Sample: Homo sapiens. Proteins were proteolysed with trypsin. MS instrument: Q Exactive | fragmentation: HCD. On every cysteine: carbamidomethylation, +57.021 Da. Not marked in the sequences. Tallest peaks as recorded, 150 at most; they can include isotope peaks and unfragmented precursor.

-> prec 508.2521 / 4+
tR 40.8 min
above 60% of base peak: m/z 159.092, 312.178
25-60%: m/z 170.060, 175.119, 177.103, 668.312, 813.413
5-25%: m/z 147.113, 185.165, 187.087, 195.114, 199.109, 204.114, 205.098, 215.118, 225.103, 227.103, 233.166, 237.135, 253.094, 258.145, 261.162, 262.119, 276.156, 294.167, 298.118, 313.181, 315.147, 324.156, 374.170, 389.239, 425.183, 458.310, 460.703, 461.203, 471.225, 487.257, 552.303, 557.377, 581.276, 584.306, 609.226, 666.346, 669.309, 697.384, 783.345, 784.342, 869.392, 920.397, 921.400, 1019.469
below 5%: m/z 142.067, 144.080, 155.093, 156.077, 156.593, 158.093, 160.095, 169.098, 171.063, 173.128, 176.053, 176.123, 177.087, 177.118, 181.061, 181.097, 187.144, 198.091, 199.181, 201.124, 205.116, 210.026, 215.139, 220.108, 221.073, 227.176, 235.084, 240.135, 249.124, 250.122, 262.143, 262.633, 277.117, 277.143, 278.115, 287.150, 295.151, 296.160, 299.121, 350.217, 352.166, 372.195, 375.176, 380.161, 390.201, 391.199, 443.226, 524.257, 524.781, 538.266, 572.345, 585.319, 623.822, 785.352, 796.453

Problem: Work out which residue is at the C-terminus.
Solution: It is arginine (R).

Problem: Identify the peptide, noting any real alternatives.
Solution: WQPPEFLLVHDSGPDHR (confidence 99%)

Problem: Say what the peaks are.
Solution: y2++ = 156.59; y1-NH3 = 158.09; imm(W) = 159.09; imm(W) isotope = 160.10; y1 = 175.12; y1 isotope = 176.12; y4++ = 262.63; a2 = 287.15; y2-H2O = 294.17; y2-NH3 = 295.15; b2-NH3 = 298.12; b2-NH3 isotope = 299.12; y2 = 312.18; y2 isotope = 313.18; b2 = 315.15; int(PPE) = 324.16; int(LVH) = 350.22; int(EFL-H2O) = 372.20; int(PEF) = 374.17; int(PEF) isotope = 375.18; int(EFL) = 390.20; y8++ = 460.70; y8++ isotope = 461.20; int(PPEF) = 471.23; int(PEFL) = 487.26; y4 = 524.26; y5 = 581.28; int(PPEFL) = 584.31; y6 = 668.31; y7 = 783.35; y7 isotope = 784.34; y7 2nd isotope = 785.35; y8 = 920.40; y8 isotope = 921.40; y9 = 1019.47

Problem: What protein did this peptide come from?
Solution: Protein SON (SON, P18583), residues 2385 to 2401.

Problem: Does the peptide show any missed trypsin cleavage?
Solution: No.